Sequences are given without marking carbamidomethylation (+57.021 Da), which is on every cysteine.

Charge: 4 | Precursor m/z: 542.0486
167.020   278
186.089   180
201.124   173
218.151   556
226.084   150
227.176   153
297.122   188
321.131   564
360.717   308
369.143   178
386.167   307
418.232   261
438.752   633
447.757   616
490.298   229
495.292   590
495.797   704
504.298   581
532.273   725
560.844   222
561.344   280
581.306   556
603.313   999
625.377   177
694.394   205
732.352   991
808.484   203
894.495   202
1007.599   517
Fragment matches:
y2 +AK: 218.151
y4 +AE: 418.232
y5 +N: 532.273
y6 +A: 603.313
y7 +E: 732.352
b5: 581.306
b6 +I: 694.394
b8 +LS: 894.495
b8++: 447.757
b9 +L: 1007.599
b9++: 504.298
b10++ +L: 560.844
y2-NH3: 201.124
b8-H2O++: 438.752
b9-H2O++: 495.292
internal NA: 186.089
internal IL: 227.176
internal NAEA: 386.167
b9-H2O++ iso1: 495.797
b10++ iso1: 561.344
Matches:
1. KSVEHILSLLQNAEANAEAK: confident
Mods: none
Molecular formula: C93H157N27O32
Cleavages seen: 10 of 19
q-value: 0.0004
Protein match: Large ribosomal subunit protein uL22 (rpl17, Q54NG2)
Measured neutral mass: 2164.165 Da

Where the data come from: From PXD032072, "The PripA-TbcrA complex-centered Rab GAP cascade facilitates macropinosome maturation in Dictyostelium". Origin (species): Dictyostelium discoideum. Peptides were generated by digestion with trypsin. Mass spectrometer: Q Exactive. Fragmentation method: HCD.